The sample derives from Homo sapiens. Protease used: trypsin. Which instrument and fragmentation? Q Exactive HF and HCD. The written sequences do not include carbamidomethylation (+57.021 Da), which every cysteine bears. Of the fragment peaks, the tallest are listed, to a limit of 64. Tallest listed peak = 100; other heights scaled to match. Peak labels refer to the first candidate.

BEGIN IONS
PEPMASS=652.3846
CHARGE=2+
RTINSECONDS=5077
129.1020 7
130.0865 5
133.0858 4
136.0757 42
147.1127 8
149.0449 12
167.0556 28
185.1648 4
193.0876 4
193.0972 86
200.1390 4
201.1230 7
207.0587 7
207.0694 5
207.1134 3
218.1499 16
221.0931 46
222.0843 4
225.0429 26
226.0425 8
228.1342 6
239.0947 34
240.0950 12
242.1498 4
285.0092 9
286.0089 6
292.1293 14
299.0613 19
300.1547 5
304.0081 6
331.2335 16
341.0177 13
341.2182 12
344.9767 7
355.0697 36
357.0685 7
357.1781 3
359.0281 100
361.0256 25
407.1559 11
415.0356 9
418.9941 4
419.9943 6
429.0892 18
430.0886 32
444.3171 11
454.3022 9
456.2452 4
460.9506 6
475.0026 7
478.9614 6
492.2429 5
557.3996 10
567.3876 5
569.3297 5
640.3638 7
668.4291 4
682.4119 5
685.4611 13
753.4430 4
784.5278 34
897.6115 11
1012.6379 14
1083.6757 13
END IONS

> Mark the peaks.
y1 +K = 147.1127, y2 +A = 218.1499, y3 +L = 331.2335, y4 +L = 444.3171, y5 +L = 557.3996, y6 +Q = 685.4611, y7 +V = 784.5278, y8 +I = 897.6115, y9 +D = 1012.6379, y10 +A = 1083.6757, b2 +GY = 221.0931, b3 +A = 292.1293, b4 +D = 407.1559, y1-H2O = 129.1020, y1-NH3 = 130.0865, y2-H2O = 200.1390, y2-NH3 = 201.1230, y6-NH3 = 668.4291, a2 = 193.0972, internal ADI = 300.1547, internal IVQ = 341.2182, internal IVQL = 454.3022, internal DIVQ = 456.2452, imm Y = 136.0757

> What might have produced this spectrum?
1. GYADIVQLLLAK [0.99]